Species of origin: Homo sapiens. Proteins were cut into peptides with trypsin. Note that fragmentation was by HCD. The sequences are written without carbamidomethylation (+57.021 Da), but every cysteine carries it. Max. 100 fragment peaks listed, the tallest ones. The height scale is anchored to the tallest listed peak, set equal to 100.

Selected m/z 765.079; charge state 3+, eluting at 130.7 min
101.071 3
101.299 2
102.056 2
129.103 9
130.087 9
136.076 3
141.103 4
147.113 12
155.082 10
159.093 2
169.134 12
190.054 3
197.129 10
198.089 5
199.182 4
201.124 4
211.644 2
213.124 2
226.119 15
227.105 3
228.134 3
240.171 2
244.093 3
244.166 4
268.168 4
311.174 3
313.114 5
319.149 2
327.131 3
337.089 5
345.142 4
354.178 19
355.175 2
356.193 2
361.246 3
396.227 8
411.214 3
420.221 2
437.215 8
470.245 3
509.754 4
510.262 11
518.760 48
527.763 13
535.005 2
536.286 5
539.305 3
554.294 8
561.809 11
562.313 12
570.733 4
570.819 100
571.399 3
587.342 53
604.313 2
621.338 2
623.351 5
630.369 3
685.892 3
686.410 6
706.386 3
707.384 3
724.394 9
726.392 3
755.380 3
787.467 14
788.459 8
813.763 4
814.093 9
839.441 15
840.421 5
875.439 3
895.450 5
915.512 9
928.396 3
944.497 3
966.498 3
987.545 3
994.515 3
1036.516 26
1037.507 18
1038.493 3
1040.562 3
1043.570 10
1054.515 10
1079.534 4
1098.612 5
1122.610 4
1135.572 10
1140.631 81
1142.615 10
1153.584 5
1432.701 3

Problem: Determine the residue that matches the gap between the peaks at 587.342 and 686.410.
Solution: Between the peaks lies a gap of 99.068, matching valine (V), for which the residue mass is 99.068.

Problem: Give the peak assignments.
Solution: y_1 +K 147.113, y_3 +TL 361.246, y_5 +PE 587.342, y_6 +V 686.410, y_7 +T 787.467, y_8 +Q 915.512, y_10 +GA 1043.570, y_11 +P 1140.631, y_11++ 570.819, b_2 +PV 197.129, b_3 +A 268.168, b_4 +Q 396.227, b_6 +GG 510.262, b_7 +L 623.351, b_8 +T 724.394, b_9 +D 839.441, b_11 +QS 1054.515, b_12 +V 1153.584, y_1-H2O 129.103, y_1-NH3 130.087, y_11-H2O 1122.610, y_11-H2O++ 561.809, y_11-NH3++ 562.313, b_8-H2O 706.386, b_8-NH3 707.384, b_11-H2O 1036.516, b_11-NH3 1037.507, b_12-H2O 1135.572, a_2 169.134, a_3 240.171, int. PG 155.082, int. TV 201.124, int. PGA 226.119, int. PE 227.105, int. GGL 228.134, int. DQ 244.093, int. TDQ-H2O 327.131, int. TDQ 345.142, int. PGAQ 354.178, int. VAQG 356.193, int. PGAQTV 554.294, imm. Q 101.071, imm. E 102.056

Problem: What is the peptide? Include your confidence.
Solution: PVAQGGLTDQSVPGAQTVPETLK
Probability correct: 0.99

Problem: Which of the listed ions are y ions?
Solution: y1, y3, y5, y6, y7, y8, y10 and y11.

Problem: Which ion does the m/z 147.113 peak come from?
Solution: What appears at m/z 147.113 is y_1, namely the last residue (K), charge 1+.